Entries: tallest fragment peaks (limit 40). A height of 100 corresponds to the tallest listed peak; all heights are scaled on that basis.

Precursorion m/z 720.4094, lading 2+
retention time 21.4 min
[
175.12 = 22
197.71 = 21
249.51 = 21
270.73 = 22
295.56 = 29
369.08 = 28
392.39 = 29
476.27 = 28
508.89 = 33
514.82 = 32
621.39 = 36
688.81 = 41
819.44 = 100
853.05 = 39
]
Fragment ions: y1 (175.12), b4-NH3 (476.27), b5 (621.39), y7 (819.44)
Proposed peptide: KLNHKPTAEFVR
Match probability: 0.60
Not ruled out: nothing close

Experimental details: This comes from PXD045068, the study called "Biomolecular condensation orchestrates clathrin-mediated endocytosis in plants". The sample analysed here came from Arabidopsis thaliana. Conditions of this sample: strain: PSB-D; material: cell suspension culture. Peptides were produced with trypsin as the protease. Data were collected on Q Exactive.